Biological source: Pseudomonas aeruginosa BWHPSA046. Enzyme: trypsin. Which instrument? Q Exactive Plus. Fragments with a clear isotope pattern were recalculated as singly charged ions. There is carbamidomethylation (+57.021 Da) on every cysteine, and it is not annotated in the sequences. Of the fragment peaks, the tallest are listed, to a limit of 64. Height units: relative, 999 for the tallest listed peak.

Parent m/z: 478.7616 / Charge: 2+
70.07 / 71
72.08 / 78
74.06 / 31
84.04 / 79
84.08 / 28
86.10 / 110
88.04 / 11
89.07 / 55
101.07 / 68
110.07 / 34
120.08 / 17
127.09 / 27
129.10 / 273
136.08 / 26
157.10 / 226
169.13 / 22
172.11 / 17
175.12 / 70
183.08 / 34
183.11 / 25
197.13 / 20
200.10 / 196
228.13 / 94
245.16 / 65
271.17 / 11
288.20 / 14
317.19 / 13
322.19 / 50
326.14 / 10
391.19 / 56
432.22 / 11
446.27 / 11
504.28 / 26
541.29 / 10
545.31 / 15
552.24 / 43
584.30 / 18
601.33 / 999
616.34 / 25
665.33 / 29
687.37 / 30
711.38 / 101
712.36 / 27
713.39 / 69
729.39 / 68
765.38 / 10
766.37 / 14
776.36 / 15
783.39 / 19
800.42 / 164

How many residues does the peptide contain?
It has 9 residues.

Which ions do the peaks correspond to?
y1	175.12
y3	391.19
y4	504.28
y5	601.33
y6	729.39
y7	800.42
b2	157.10
b3	228.13
y5-NH3	584.30
y6-H2O	711.38
y6-NH3	712.36
y7-NH3	783.39
a2	129.10
int AQ-CO	172.11
int AQ	200.10
imm. P	70.07
imm. V	72.08
imm. E-H2O	84.04
imm. L/I	86.10
imm. Q	101.07

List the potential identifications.
GVAQPLSER
ID confidence: 0.99

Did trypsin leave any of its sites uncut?
Zero.